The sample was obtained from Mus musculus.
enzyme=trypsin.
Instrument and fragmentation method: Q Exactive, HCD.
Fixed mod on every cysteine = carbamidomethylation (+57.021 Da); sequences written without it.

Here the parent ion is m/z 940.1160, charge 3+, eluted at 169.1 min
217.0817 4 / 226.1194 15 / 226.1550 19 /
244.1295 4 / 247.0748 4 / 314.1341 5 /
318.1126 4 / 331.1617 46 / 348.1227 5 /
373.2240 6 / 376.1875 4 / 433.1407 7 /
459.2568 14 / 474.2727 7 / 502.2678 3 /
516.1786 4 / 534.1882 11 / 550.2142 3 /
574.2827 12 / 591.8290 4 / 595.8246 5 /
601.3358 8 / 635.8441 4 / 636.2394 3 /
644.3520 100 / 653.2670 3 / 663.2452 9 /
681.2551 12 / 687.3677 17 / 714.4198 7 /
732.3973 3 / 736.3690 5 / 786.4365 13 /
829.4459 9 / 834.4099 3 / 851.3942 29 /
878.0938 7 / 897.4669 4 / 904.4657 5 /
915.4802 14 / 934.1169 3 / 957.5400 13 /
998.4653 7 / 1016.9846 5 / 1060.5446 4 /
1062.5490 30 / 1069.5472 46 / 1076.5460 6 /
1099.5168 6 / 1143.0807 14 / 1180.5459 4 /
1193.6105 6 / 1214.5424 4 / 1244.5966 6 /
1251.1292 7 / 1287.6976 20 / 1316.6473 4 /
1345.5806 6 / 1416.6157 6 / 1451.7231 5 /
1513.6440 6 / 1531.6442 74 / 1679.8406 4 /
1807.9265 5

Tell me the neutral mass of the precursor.
2817.326 Da, calculated as (m/z − 1.00728) × 3.

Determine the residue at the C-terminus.
Serine, S.

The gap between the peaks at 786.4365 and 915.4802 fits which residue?
Gap: 129.0437 | Match: glutamate (E) | Residue mass: 129.0426

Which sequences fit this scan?
GEMDTFPTFKFDDPKFEVIDKPQS [99%]

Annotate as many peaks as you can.
644.35: y(11)++, 1531.64: b(13), 1069.55: y(18)++, 331.16: y(3), 1062.55: y(9), 1287.70: y(11), 226.16: int. PK, 687.37: y(6), 226.12: int. PQ, 459.26: y(4), 1143.08: y(19)++, 915.48: y(8), 786.44: y(7), 574.28: y(5), 681.26: b(6), 534.19: b(5), 663.25: b(6)-H2O, 601.34: int. PKFEV, 433.14: b(4), 714.42: int. PKFEVI, 1251.13: y(21)++, 474.27: int. PTFK, 878.09: y(22)+++, 1244.60: b(21)++, 1193.61: y(20)++, 373.22: int. PKF, 1416.62: b(12), 1513.64: b(13)-H2O, 348.12: int. MDT, 595.82: y(10)++, 736.37: int. PTFKFD, 314.13: y(3)-NH3, 244.13: int. DK, 318.11: b(3), 635.84: y(11)-NH3++, 247.07: int. MD, 376.19: int. FEV, 1180.55: b(20)++, 217.08: y(2)-NH3, 1316.65: y(22)++, 516.18: b(5)-H2O, 1060.54: y(18)-H2O++, 897.47: y(8)-H2O, 834.41: y(21)+++, 934.12: p-H2O+++, 502.27: int. PKFE